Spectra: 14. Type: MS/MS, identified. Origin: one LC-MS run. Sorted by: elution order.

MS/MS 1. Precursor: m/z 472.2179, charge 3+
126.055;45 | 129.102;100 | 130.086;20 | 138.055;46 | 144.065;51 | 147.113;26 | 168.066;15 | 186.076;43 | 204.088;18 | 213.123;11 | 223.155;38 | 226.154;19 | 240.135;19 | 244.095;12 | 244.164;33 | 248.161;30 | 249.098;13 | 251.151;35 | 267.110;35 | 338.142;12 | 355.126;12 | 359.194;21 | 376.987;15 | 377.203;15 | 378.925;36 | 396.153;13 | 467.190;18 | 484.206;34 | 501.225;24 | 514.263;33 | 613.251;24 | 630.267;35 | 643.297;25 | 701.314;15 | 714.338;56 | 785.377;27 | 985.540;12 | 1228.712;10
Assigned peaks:
- 147.113: y(1)
- 248.161: y(2)
- 377.203: y(3)
- 514.263: y(4)
- 643.297: y(5)
- 714.338: y(6)
- 785.377: y(7)
- 501.225: b(4)
- 630.267: b(5)
- 701.314: b(6)
- 129.102: y(1)-H2O
- 130.086: y(1)-NH3
- 240.135: b(2)-H2O
- 484.206: b(4)-NH3
- 613.251: b(5)-NH3
- 359.194: a(3)
- 338.142: internal-AEH
- 396.153: internal-EHE
- 467.190: internal-AEHE
Rank 1: KEENEAAEHETK
How sure: 0.99
Elemental formula: C57H91N17O25
Error: -3.8 ppm
Protein match: Solute carrier family 43, member 3 (Slc43a3, A0ABK0LPJ3)

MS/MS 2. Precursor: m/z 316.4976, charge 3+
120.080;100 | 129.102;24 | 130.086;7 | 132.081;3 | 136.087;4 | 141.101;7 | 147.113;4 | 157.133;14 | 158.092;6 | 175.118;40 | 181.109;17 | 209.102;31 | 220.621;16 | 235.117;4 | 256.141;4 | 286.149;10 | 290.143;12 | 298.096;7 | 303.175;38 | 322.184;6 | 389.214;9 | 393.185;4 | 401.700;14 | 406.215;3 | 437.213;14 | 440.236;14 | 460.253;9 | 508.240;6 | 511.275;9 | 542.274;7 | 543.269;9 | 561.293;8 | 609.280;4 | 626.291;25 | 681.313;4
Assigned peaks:
- 175.118: y(1)
- 303.175: y(2)
- 440.236: y(3)
- 220.621: y(3)^2
- 511.275: y(4)
- 256.141: y(4)^2
- 626.291: y(5)
- 209.102: b(2)
- 322.184: b(3)
- 437.213: b(4)
- 158.092: y(1)-NH3
- 286.149: y(2)-NH3
- 609.280: y(5)-NH3
- 181.109: a(2)
Rank 1: HALDAHQR
How sure: 0.99
Elemental formula: C39H62N16O12
Error: -2.5 ppm

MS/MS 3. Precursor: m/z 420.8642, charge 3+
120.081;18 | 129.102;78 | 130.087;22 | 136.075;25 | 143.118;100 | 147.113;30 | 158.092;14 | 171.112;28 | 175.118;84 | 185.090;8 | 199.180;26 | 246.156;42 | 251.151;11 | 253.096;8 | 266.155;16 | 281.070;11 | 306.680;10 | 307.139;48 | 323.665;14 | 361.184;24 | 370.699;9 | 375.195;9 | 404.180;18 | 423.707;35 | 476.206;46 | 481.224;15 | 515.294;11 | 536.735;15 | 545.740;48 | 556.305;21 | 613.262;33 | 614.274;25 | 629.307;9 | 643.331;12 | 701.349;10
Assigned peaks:
- 175.118: y(1)
- 246.156: y(2)
- 375.195: y(3)
- 266.155: y(4)^2
- 323.665: y(5)^2
- 423.707: y(7)^2
- 481.224: y(8)^2
- 545.740: y(9)^2
- 171.112: b(2)
- 158.092: y(1)-NH3
- 536.735: y(9)-H2O^2
- 143.118: a(2)
Rank 1: AVEDAEDREAR
How sure: 0.99
Elemental formula: C49H81N17O22
Error: -2.7 ppm
Protein match: Signal peptide peptidase-like 2A (Sppl2a, A0A0G2JYA3)

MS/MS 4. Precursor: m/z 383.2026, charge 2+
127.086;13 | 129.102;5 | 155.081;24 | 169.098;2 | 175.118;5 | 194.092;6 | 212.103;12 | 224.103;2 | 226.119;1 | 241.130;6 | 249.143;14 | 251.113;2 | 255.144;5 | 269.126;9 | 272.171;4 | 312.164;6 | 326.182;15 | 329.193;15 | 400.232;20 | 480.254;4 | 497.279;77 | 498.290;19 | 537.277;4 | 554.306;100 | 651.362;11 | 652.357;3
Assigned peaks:
- 175.118: y(1)
- 272.171: y(2)
- 329.193: y(3)
- 400.232: y(4)
- 497.279: y(5)
- 249.143: y(5)^2
- 554.306: y(6)
- 651.362: y(7)
- 326.182: y(7)^2
- 212.103: b(3)
- 269.126: b(4)
- 255.144: y(2)-NH3
- 312.164: y(3)-NH3
- 480.254: y(5)-NH3
- 537.277: y(6)-NH3
- 194.092: b(3)-H2O
- 251.113: b(4)-H2O
- 241.130: a(4)
- 127.086: internal-GP-CO
- 155.081: internal-GP
- 169.098: internal-PA
- 226.119: internal-GPA
Rank 1: GGPGPAGPR
How sure: 0.99
Elemental formula: C32H52N12O10
Error: -3.0 ppm
Protein match: Collagen alpha-1(III) chain (Col3a1, P13941)

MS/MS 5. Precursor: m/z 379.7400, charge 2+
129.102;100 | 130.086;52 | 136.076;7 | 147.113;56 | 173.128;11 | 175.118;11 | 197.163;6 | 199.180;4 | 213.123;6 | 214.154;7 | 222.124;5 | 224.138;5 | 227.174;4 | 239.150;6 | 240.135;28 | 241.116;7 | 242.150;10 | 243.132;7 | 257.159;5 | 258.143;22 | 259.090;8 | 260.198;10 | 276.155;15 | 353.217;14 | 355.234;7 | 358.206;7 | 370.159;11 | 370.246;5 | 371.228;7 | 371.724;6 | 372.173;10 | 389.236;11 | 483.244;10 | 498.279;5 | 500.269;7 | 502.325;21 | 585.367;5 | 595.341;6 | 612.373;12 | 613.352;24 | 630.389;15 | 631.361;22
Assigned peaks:
- 147.113: y(1)
- 260.198: y(2)
- 389.236: y(3)
- 630.389: y(6)
- 370.246: b(4)
- 612.373: b(6)
- 129.102: y(1)-H2O
- 130.086: y(1)-NH3
- 613.352: y(6)-NH3
- 353.217: b(4)-NH3
- 595.341: b(6)-NH3
- 371.228: p-NH3^2
- 242.150: internal-AAV
Rank 1: KAAVELK
How sure: 0.95
Elemental formula: C34H63N9O10
Error: -5.7 ppm
Protein match: Meiosis regulator and mRNA stability factor 1 (Marf1, Q8VIG2)

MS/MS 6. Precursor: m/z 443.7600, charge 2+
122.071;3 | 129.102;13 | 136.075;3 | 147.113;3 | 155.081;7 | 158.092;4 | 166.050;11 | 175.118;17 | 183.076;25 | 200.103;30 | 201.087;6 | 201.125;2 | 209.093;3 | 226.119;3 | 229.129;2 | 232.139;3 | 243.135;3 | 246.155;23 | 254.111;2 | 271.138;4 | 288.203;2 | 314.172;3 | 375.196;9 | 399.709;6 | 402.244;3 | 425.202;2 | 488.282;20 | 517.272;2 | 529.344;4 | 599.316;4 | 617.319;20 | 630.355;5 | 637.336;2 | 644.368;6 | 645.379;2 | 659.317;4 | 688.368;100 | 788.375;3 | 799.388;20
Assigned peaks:
- 175.118: y(1)
- 288.203: y(2)
- 402.244: y(3)
- 517.272: y(4)
- 630.355: y(5)
- 243.135: b(4)^2
- 599.316: b(5)
- 158.092: y(1)-NH3
Rank 1: KQIDNLR
How sure: 0.90
Elemental formula: C37H67N13O12
Error: +2.5 ppm
Protein match: Trafficking protein particle complex subunit 6B (Trappc6b, D3ZES2)

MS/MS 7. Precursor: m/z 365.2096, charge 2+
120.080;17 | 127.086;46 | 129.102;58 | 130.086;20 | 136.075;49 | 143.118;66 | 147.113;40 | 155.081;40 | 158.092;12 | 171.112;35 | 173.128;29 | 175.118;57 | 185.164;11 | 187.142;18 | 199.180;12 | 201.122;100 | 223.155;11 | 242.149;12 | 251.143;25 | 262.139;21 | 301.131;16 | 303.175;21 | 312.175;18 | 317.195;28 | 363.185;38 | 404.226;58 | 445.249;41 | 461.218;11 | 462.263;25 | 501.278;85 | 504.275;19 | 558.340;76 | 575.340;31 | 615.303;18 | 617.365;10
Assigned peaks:
- 147.113: y(1)
- 262.139: y(2)
- 363.185: y(3)
- 575.340: y(5)
- 155.081: b(2)
- 129.102: y(1)-H2O
- 130.086: y(1)-NH3
- 127.086: a(2)
Rank 1: GPLVTDK
How sure: 0.99
Elemental formula: C32H56N8O11
Error: -3.0 ppm
Protein match: Peptidyl-prolyl cis-trans isomerase (Ppic, A0A8I5ZN96)

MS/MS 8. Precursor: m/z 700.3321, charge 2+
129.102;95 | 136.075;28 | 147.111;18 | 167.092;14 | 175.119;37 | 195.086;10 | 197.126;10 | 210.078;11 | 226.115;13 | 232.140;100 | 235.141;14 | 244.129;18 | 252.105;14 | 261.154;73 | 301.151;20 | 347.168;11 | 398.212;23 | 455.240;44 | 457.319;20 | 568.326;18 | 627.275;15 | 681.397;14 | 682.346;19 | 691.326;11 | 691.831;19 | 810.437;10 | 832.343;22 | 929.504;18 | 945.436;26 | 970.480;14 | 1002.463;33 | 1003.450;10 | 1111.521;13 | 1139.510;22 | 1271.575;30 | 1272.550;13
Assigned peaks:
- 147.111: y(1)
- 261.154: y(2)
- 398.212: y(3)
- 455.240: y(4)
- 568.326: y(5)
- 681.397: y(6)
- 810.437: y(7)
- 970.480: y(8)
- 1271.575: y(11)
- 301.151: b(3)
- 832.343: b(7)
- 945.436: b(8)
- 1002.463: b(9)
- 1139.510: b(10)
- 627.275: b(11)^2
- 129.102: y(1)-H2O
- 244.129: y(2)-NH3
- 1111.521: a(10)
- 691.326: p-H2O^2
- 691.831: p-NH3^2
- 167.092: internal-GH-CO
- 195.086: internal-GH
Rank 1: KGDEC[Carbamidomethyl]ELLGHNK
How sure: 0.99
Elemental formula: C57H94N18O21S
Error: -4.7 ppm
Protein match: Elongation factor Tu, mitochondrial (Tufm, P85834)

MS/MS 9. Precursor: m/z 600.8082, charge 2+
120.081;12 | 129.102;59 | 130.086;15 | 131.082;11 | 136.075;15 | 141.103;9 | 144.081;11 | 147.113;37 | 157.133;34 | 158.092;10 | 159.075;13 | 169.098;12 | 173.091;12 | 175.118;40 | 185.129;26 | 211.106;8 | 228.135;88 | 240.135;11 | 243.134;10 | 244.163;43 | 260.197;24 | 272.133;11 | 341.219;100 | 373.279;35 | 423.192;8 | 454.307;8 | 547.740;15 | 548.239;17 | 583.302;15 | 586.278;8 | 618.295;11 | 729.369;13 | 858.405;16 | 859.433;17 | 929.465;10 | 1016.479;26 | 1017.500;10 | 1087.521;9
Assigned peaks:
- 147.113: y(1)
- 244.163: y(2)
- 729.369: y(6)
- 858.405: y(7)
- 929.465: y(8)
- 1016.479: y(9)
- 1087.521: y(10)
- 185.129: b(2)
- 129.102: y(1)-H2O
- 130.086: y(1)-NH3
- 583.302: y(5)-NH3
- 157.133: a(2)
Rank 1: LASAEEQDLPK
How sure: 0.99
Elemental formula: C51H85N13O20
Error: -1.3 ppm
Protein match: Phosphoacetylglucosamine mutase (Pgm3, A6I1U8)

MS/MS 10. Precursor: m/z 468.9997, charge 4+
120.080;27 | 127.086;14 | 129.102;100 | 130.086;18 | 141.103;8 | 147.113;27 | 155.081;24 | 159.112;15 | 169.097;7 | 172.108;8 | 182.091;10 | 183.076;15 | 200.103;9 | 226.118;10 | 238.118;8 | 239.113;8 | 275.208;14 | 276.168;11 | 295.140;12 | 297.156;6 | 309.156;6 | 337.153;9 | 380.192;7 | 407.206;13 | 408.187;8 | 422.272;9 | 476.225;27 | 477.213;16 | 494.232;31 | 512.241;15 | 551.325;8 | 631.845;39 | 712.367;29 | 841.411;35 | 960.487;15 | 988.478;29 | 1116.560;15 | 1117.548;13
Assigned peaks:
- 147.113: y(1)
- 275.208: y(2)
- 422.272: y(3)
- 551.325: y(4)
- 276.168: y(4)^2
- 631.845: y(10)^2
- 200.103: b(2)
- 512.241: b(6)
- 129.102: y(1)-H2O
- 130.086: y(1)-NH3
- 182.091: b(2)-H2O
- 183.076: b(2)-NH3
- 239.113: b(3)-H2O
- 337.153: b(4)-NH3
- 407.206: b(5)-H2O
- 408.187: b(5)-NH3
- 494.232: b(6)-H2O
- 172.108: a(2)
- 127.086: internal-GP-CO
- 141.103: internal-PA-CO
- 155.081: internal-GP
- 169.097: internal-PA
- 226.118: internal-AGP
- 297.156: internal-AGPA
- 712.367: internal-PLRTED
- 120.080: F immonium
Rank 1: QAGPASVPLRTEDEFKK
How sure: 0.90
Elemental formula: C82H133N23O27
Error: -2.4 ppm
Protein match: Protein disulfide-isomerase A3 (Pdia3, P11598)

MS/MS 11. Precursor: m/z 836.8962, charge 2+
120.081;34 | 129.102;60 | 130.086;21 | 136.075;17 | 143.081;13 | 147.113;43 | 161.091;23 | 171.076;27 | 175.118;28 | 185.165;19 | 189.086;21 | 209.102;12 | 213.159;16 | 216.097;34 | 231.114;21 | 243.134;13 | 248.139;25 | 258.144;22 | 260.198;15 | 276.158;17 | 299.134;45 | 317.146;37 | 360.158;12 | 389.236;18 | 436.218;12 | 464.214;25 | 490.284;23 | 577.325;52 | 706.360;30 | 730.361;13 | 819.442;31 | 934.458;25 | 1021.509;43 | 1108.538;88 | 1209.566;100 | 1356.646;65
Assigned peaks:
- 147.113: y(1)
- 276.158: y(2)
- 389.236: y(3)
- 490.284: y(4)
- 577.325: y(5)
- 706.360: y(6)
- 819.442: y(7)
- 934.458: y(8)
- 1021.509: y(9)
- 1108.538: y(10)
- 1209.566: y(11)
- 1356.646: y(12)
- 189.086: b(2)
- 317.146: b(3)
- 464.214: b(4)
- 129.102: y(1)-H2O
- 130.086: y(1)-NH3
- 258.144: y(2)-H2O
- 171.076: b(2)-H2O
- 299.134: b(3)-H2O
- 161.091: a(2)
- 436.218: a(4)
- 216.097: internal-SQ
- 243.134: internal-LE
- 120.081: F immonium
Rank 1: TSQFTSSDLESTLEK
How sure: 0.99
Elemental formula: C70H113N17O30
Error: -3.6 ppm
Protein match: Leucine-rich PPR motif-containing protein, mitochondrial (Lrpprc, Q5SGE0)

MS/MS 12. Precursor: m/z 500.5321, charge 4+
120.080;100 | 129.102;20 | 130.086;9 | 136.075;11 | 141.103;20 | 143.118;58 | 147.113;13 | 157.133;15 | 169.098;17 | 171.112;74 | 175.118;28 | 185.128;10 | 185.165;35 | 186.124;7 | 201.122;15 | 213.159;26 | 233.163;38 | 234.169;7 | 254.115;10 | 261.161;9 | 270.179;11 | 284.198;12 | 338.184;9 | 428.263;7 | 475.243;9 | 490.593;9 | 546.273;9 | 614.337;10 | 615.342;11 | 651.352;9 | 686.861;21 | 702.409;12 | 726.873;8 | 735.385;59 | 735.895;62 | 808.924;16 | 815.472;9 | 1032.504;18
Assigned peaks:
- 175.118: y(1)
- 338.184: y(2)
- 475.243: y(3)
- 546.273: y(4)
- 1032.504: y(9)
- 651.352: y(11)^2
- 686.861: y(12)^2
- 735.385: y(13)^2
- 490.593: y(13)^3
- 808.924: y(14)^2
- 171.112: b(2)
- 270.179: b(3)
- 726.873: y(13)-NH3^2
- 143.118: a(2)
- 141.103: internal-PA-CO
- 157.133: internal-AL-CO
- 169.098: internal-PA
- 185.128: internal-AL
- 185.165: internal-VL-CO
- 213.159: internal-VL
- 233.163: internal-LF-CO
- 261.161: internal-LF
- 284.198: internal-AVL
- 120.080: F immonium
- 136.075: Y immonium
Rank 1: VAVLFPALRPGGFQAHYR
How sure: 0.99
Elemental formula: C95H143N27O21
Error: +2.1 ppm
Protein match: Sequestosome-1 (Sqstm1, O08623)

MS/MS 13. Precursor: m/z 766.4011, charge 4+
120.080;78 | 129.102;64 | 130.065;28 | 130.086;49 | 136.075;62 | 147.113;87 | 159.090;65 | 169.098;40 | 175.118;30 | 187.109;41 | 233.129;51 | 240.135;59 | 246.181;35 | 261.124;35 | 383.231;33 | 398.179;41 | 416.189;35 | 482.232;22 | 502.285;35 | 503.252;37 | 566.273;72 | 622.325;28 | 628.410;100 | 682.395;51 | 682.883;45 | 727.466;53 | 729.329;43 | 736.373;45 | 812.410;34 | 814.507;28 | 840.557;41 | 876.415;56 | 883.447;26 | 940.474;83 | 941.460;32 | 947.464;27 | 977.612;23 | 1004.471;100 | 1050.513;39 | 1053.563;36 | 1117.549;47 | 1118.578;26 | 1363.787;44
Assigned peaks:
- 147.113: y(1)
- 246.181: y(2)
- 628.410: y(6)
- 727.466: y(7)
- 840.557: y(8)
- 977.612: y(9)
- 1363.787: y(13)
- 682.395: y(13)^2
- 187.109: b(2)
- 622.325: b(6)
- 1050.513: b(10)
- 812.410: b(22)^3
- 129.102: y(1)-H2O
- 130.086: y(1)-NH3
- 169.098: b(2)-H2O
- 240.135: b(3)-H2O
- 233.129: internal-PY-CO
- 261.124: internal-PY
- 383.231: internal-PTLA
- 503.252: internal-PYLE
- 120.080: F immonium
- 136.075: Y immonium
Rank 1: VSAINHFGHSPYLEFPGTMHLVPTLAVK
How sure: 0.90
Elemental formula: C143H216N36O37S
Error: -3.1 ppm
Protein match: Obscurin, cytoskeletal calmodulin and titin-interacting RhoGEF (Obscn, A0A0G2JUP3)

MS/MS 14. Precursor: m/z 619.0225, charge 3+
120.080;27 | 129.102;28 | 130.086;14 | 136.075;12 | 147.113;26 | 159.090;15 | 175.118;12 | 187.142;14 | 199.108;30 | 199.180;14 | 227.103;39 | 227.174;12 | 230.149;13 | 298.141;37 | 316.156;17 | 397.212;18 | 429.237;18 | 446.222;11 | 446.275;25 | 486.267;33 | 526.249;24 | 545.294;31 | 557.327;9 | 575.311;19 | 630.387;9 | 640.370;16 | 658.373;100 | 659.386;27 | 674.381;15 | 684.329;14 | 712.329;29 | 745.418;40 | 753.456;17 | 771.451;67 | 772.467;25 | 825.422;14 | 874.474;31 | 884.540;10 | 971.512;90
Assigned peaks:
- 147.113: y(1)
- 446.275: y(3)
- 575.311: y(4)
- 674.381: y(5)
- 745.418: y(6)
- 874.474: y(7)
- 971.512: y(8)
- 486.267: y(8)^2
- 230.149: b(2)
- 446.222: b(4)
- 545.294: b(5)
- 658.373: b(6)
- 771.451: b(7)
- 884.540: b(8)
- 129.102: y(1)-H2O
- 130.086: y(1)-NH3
- 640.370: b(6)-H2O
- 753.456: b(7)-H2O
- 199.108: internal-PE-CO
- 199.180: internal-II-CO
- 227.103: internal-PE
- 227.174: internal-II
- 298.141: internal-PEA
- 526.249: internal-PEAVE
- 712.329: internal-PEAVEW
- 159.090: W immonium
Rank 1: TKTDVIILPEAVEWIK
How sure: 0.99
Elemental formula: C87H143N19O25
Error: -2.5 ppm
Protein match: Endoplasmic reticulum aminopeptidase 1 (Erap1, Q9JJ22)

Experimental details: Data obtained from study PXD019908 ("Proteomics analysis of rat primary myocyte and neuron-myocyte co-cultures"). The sample derives from Rattus norvegicus. The study asks how sympathetic neurons affect cardiomyocyte network dynamics and conduction, using neonatal rat cardiomyocyte monocultures and sympathetic stellate neuron–cardiomyocyte co-cultures. Label-free proteomics compared co-cultures with myocyte monocultures. Only the co-culture runs are in this set. The digestion used trypsin. The mass spectrometer was Q Exactive.